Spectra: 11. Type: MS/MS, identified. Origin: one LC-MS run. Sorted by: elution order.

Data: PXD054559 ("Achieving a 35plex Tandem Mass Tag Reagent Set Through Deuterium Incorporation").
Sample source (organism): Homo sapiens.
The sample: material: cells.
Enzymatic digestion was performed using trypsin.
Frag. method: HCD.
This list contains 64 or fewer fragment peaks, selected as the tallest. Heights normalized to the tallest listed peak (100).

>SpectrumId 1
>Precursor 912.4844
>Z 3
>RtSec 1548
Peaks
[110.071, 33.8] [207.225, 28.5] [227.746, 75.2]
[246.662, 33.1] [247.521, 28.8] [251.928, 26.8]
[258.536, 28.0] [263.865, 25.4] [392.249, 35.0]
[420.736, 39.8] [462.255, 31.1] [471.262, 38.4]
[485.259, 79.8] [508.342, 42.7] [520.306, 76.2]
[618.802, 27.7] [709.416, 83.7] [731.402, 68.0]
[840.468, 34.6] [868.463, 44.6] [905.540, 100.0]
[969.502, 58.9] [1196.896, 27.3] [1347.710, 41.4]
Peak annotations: y2 = 508.342; y4 = 709.416; y6 = 905.540; y11 = 1347.710; b1 = 392.249; b2 = 520.306; b4 = 731.402; b5 = 868.463; b6 = 969.502; b6²⁺ = 485.259; a5 = 840.468; immonium H = 110.071
Possible sequences:
1) (+304.21)-SQPNHTPAGPPGPSSNPVSNGK(+304.21) (prob. 0.90)

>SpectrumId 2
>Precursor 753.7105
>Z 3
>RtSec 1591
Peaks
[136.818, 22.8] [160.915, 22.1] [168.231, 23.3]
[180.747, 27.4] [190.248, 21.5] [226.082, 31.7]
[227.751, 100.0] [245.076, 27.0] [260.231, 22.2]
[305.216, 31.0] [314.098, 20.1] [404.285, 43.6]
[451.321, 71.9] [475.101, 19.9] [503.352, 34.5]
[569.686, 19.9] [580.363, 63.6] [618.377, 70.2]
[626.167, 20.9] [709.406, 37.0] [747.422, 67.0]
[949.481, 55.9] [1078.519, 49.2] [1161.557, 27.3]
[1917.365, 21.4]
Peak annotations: y1 = 451.321; y2 = 580.363; y3 = 709.406; b1 = 404.285; b2 = 503.352; b3 = 618.377; b4 = 747.422; b6 = 949.481; b7 = 1078.519; b8-H2O = 1161.557; int. DE = 245.076; cleaved tag = 305.216
Possible sequences:
1) (+304.21)-VVDESDETENQEEK(+304.21) (prob. 0.99)

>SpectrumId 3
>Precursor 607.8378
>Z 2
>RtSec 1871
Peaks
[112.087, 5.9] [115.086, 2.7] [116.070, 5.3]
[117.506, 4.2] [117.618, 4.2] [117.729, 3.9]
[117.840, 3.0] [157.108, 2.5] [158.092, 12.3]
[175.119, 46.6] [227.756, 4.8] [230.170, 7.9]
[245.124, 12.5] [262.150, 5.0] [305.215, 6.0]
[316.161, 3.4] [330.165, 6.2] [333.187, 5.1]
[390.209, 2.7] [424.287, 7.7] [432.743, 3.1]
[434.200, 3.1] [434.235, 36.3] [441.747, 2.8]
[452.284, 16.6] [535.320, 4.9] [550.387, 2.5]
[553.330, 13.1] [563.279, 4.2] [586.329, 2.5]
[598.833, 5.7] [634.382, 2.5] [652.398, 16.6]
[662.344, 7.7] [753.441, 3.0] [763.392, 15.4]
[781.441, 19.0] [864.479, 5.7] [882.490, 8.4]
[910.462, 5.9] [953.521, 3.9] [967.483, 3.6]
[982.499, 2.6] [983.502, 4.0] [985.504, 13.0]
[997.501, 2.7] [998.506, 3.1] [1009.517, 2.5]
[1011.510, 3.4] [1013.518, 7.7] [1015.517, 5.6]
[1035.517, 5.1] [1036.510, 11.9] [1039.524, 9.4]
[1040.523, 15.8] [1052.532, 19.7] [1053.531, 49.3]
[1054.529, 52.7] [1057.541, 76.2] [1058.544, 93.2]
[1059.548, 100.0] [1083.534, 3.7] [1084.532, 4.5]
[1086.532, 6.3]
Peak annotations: y1 = 175.119; y2 = 262.150; y3 = 333.187; y4 = 434.235; y5 = 563.279; y6 = 662.344; y7 = 763.392; b1 = 452.284; b2 = 553.330; b3 = 652.398; b4 = 781.441; b5 = 882.490; b6 = 953.521; y1-H2O = 157.108; y1-NH3 = 158.092; y2-NH3 = 245.124; y3-NH3 = 316.161; b2-H2O = 535.320; b3-H2O = 634.382; b5-H2O = 864.479; a1 = 424.287; a4 = 753.441; precursor-H2O²⁺ = 598.833; int. TVE = 330.165; immonium R-NH3 = 112.087; cleaved tag = 305.215
Possible sequences:
1) (+304.21)-FTVETASR (prob. 0.99)

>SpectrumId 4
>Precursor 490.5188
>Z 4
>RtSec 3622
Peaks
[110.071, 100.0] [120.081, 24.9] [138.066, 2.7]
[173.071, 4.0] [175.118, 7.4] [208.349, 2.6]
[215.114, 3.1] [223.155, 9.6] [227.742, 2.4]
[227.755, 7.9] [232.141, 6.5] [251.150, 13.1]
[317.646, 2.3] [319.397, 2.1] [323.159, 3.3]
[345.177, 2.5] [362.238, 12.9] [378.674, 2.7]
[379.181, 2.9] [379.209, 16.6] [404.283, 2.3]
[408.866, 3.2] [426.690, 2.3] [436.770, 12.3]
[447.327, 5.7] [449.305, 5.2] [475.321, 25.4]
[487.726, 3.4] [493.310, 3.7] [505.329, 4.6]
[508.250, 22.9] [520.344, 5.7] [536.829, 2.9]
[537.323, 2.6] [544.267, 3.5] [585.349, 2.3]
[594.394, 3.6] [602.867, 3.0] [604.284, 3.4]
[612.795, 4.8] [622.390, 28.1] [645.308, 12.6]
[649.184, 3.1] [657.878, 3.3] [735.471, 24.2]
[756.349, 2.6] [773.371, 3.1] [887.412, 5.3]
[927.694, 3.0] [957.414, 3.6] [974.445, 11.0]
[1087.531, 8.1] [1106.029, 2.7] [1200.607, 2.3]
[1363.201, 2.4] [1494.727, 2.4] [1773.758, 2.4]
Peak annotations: y1 = 175.118; y2 = 232.141; y3 = 379.209; y4 = 508.250; y5 = 645.308; y5²⁺ = 323.159; y6 = 773.371; y7 = 887.412; y8 = 974.445; y8²⁺ = 487.726; y9 = 1087.531; y9²⁺ = 544.267; y10²⁺ = 612.795; y10³⁺ = 408.866; b1 = 362.238; b2 = 475.321; b3 = 622.390; b4 = 735.471; b5²⁺ = 436.770; b6²⁺ = 493.310; b7²⁺ = 536.829; b9²⁺ = 657.878; y2-NH3 = 215.114; y6-NH3 = 756.349; y6-NH3²⁺ = 378.674; y8-NH3 = 957.414; y10-NH3²⁺ = 604.284; a2 = 447.327; a3 = 594.394; int. LH-CO = 223.155; int. LH = 251.150; immonium H = 110.071; immonium F = 120.081
Possible sequences:
1) (+304.21)-GIFLHLSNQHEFGR (prob. 0.99)

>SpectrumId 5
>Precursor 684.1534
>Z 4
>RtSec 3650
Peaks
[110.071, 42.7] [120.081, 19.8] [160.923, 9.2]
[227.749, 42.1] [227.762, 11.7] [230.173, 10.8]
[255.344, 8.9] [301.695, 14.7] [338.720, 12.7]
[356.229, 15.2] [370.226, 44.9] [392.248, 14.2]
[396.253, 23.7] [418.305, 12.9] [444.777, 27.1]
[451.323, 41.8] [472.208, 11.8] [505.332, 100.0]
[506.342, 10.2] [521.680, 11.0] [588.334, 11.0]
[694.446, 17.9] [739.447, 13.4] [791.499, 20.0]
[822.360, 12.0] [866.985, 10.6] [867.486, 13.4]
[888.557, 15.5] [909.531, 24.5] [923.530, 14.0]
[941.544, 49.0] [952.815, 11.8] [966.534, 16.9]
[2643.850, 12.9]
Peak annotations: y1 = 451.323; y4 = 694.446; y5 = 791.499; y5²⁺ = 396.253; y6 = 888.557; y6²⁺ = 444.777; y16²⁺ = 941.544; b1 = 392.248; b2 = 505.332; b4 = 739.447; b4²⁺ = 370.226; b14²⁺ = 866.985; b15²⁺ = 923.530; y4-H2O²⁺ = 338.720; immonium H = 110.071; b14²⁺ M+1 = 867.486
Possible sequences:
1) (+304.21)-SLPHLPGTPRPTSSLPPGSVK(+304.21) (prob. 0.90)

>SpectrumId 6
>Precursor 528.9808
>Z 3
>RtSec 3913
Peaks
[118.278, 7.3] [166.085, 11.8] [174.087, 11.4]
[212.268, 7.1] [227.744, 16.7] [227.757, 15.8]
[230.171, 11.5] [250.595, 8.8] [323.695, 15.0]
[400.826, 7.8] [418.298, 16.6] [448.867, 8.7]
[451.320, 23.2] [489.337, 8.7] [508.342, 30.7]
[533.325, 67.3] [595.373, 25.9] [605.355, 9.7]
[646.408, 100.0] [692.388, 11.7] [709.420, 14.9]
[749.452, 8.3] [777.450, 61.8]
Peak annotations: y1 = 451.320; y2 = 508.342; y3 = 595.373; y4 = 709.420; b1 = 418.298; b2 = 533.325; b3 = 646.408; b4 = 777.450; y4-NH3 = 692.388; a4 = 749.452
Possible sequences:
1) (+304.21)-IDLMVNSGK(+304.21) (prob. 0.99)

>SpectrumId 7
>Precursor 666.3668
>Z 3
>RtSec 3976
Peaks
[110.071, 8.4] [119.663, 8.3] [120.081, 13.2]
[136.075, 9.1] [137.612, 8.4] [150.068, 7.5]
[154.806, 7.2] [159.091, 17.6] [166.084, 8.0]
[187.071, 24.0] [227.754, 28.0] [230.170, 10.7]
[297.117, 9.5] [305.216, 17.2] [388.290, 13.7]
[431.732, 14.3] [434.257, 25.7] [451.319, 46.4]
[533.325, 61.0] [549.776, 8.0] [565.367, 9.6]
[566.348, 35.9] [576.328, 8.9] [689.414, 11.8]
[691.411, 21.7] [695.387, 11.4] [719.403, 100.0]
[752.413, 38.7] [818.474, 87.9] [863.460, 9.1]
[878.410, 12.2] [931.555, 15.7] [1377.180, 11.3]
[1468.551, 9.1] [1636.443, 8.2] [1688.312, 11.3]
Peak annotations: y1 = 451.319; y2 = 566.348; y3 = 695.387; y4 = 752.413; b1 = 434.257; b2 = 533.325; b3 = 719.403; b4 = 818.474; b5 = 931.555; y5-H2O²⁺ = 431.732; a3 = 691.411; int. GE = 187.071; immonium W = 159.091; cleaved tag = 305.216
Possible sequences:
1) (+304.21)-EVWVIGEQGEDK(+304.21) (prob. 0.99)

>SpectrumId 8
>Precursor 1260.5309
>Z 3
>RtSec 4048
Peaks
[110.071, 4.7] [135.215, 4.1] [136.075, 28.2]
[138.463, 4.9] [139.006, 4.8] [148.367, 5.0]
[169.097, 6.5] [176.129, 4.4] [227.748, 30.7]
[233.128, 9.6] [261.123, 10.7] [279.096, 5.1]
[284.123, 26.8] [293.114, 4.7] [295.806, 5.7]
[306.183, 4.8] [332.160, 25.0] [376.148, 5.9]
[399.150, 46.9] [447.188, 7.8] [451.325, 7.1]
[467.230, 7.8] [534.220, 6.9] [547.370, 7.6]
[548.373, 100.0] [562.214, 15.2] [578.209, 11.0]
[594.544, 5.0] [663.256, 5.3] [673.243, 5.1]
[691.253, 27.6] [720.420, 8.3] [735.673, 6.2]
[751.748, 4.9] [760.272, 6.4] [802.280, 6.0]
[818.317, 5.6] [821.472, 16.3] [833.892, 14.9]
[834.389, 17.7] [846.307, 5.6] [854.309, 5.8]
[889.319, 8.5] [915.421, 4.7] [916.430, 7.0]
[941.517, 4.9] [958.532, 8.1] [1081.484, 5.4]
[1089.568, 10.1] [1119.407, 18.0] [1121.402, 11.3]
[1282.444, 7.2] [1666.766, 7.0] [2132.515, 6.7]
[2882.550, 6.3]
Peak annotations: y1 = 451.325; y2 = 548.373; y4 = 720.420; y5 = 821.472; y6 = 958.532; y7 = 1089.568; y12 = 1666.766; y12²⁺ = 833.892; y13²⁺ = 915.421; b2 = 293.114; b6 = 691.253; b7 = 854.309; y6-NH3 = 941.517; b6-H2O = 673.243; int. PAD = 284.123; int. YPA = 332.160; int. YDP = 376.148; int. PADD = 399.150; int. YPAD = 447.188; int. PADDY = 562.214; int. PSDYD = 578.209; immonium H = 110.071; immonium Y = 136.075; y12²⁺ M+1 = 834.389
Possible sequences:
1) (+42.01)-SYPADDYESEAAYDPYAYPSDYDMHTGDPK(+304.21) (prob. 0.90)

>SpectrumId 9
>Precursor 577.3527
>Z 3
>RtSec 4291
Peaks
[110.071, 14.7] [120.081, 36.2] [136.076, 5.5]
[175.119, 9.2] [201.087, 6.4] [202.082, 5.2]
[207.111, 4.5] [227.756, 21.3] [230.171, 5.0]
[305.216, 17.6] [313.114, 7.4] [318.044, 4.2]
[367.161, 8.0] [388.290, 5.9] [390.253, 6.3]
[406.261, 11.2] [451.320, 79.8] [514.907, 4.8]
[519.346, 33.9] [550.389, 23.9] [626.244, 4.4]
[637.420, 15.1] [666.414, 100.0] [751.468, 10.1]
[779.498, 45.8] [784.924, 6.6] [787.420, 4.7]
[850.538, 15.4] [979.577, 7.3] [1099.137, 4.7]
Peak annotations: y1 = 451.320; y2 = 550.389; y3 = 637.420; y4 = 751.468; b1 = 406.261; b2 = 519.346; b3 = 666.414; b4 = 779.498; b5 = 850.538; b6 = 979.577; int. AE = 201.087; int. NS = 202.082; immonium F = 120.081; cleaved tag = 305.216
Possible sequences:
1) (+304.21)-TLFLAENSVK(+304.21) (prob. 0.99)

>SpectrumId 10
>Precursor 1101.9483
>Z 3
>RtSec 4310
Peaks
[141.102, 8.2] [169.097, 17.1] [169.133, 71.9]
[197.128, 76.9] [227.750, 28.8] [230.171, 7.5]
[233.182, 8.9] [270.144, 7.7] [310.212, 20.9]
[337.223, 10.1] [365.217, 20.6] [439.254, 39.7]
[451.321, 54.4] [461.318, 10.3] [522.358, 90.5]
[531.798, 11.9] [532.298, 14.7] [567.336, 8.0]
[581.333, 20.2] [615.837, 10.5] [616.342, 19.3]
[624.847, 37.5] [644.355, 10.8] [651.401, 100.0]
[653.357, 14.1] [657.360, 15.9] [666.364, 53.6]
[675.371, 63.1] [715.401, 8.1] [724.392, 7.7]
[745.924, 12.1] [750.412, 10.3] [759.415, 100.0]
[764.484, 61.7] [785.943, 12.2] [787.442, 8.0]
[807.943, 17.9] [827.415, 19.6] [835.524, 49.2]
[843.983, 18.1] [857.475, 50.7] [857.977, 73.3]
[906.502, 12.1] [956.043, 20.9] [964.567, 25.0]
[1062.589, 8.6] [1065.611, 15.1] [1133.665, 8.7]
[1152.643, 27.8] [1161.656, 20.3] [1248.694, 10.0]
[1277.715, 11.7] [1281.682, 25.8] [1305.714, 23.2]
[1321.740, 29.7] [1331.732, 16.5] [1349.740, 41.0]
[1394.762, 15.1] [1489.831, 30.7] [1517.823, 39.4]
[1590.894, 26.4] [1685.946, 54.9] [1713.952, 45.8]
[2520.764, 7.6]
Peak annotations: y1 = 451.321; y2 = 522.358; y3 = 651.401; y4 = 764.484; y5 = 835.524; y6 = 964.567; y7 = 1065.611; y8 = 1152.643; y9 = 1281.682; y10 = 1394.762; y12 = 1590.894; b1 = 461.318; b7 = 1062.589; b7²⁺ = 531.798; b8 = 1161.656; b8²⁺ = 581.333; b9 = 1248.694; b9²⁺ = 624.847; b10 = 1349.740; b10²⁺ = 675.371; b12 = 1517.823; b12²⁺ = 759.415; b13²⁺ = 807.943; b14 = 1713.952; b14²⁺ = 857.475; y12-NH3²⁺ = 787.442; b4-NH3²⁺ = 365.217; b9-H2O²⁺ = 615.837; b9-NH3²⁺ = 616.342; b10-H2O = 1331.732; b10-H2O²⁺ = 666.364; b12-H2O²⁺ = 750.412; a8 = 1133.665; a10 = 1321.740; a12 = 1489.831; a14 = 1685.946; int. PA-CO = 141.102; int. PA = 169.097; int. PV-CO = 169.133; int. PV = 197.128; int. TPA = 270.144; int. PVI = 310.212; int. PVIE = 439.254; b7²⁺ M+1 = 532.298; b14²⁺ M+1 = 857.977
Possible sequences:
1) (+304.21)-RPSTSQTVSTPAPVPVIESTEAIEAK(+304.21) (prob. 0.99)

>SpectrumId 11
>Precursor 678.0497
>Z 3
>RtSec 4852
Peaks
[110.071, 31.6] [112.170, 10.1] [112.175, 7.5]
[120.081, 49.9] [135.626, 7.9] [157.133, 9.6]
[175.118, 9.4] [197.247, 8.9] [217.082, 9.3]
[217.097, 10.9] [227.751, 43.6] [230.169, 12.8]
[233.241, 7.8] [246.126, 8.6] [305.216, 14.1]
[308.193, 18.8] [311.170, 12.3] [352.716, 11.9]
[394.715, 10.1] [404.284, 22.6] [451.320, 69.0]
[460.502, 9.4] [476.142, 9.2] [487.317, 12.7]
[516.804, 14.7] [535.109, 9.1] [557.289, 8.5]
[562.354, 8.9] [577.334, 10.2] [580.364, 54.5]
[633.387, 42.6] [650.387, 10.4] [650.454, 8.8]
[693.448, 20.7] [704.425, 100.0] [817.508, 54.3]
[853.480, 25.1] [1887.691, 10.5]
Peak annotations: y1 = 451.320; y2 = 580.364; y3 = 693.448; y4 = 853.480; b1 = 404.284; b3 = 633.387; b4 = 704.425; b5 = 817.508; y2-H2O = 562.354; b2-H2O = 487.317; immonium F = 120.081; cleaved tag = 305.216
Possible sequences:
1) (+304.21)-VTQAIQSFC(+57.02)LEK(+304.21) (prob. 0.99)